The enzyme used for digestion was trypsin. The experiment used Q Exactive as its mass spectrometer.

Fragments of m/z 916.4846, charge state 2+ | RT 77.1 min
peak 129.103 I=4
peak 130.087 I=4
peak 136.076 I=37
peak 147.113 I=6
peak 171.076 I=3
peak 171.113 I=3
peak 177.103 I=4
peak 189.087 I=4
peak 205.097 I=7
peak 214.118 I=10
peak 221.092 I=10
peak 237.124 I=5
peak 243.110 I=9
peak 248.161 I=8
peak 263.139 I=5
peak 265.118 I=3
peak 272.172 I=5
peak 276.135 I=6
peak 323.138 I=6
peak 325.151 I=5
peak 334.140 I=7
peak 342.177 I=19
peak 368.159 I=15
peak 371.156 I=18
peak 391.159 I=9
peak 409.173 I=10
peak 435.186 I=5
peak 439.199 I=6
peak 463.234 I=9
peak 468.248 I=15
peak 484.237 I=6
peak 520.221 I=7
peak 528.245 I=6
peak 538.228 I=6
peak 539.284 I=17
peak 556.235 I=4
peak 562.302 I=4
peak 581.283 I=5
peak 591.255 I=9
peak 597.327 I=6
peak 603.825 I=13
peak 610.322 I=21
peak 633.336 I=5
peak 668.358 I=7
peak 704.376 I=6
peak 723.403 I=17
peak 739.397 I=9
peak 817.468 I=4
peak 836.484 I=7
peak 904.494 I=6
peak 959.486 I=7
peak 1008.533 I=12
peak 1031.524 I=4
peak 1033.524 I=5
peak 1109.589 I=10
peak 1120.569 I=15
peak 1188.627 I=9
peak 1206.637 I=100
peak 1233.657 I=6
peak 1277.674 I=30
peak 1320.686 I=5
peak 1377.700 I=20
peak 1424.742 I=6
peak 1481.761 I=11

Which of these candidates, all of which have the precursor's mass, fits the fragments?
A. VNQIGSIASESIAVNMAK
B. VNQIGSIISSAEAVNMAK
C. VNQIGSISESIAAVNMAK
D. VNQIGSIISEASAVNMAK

VNQIGSISESIAAVNMAK, labeled C. b and y ions matched to peaks: 10 for A, 10 for B, 14 for C and 10 for D.

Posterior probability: 0.99
Ion assignments: 1377.700 [y14], 342.177 [b3], 1120.569 [y11], 214.118 [b2], 463.234 [y4], 704.376 [y7], 147.113 [y1], 1233.657 [y12], 904.494 [y9], 633.336 [y6], 1320.686 [y13], 325.151 [b3-NH3], 1033.524 [y10], 562.302 [y5], 129.103 [y1-H2O], 130.087 [y1-NH3], 817.468 [y8]
Probably mixed in: STYGFAPTGDILAAGYTK [z=2] - 189.087 [b2], 248.161 [y2], 409.173 [b4], 468.248 [y4], 539.284 [y5], 610.322 [y6], 723.403 [y7], 836.484 [y8], 1008.533 [y10], 1109.589 [y11], 1206.637 [y12], 1277.674 [y13], 1424.742 [y14], 1481.761 [y15]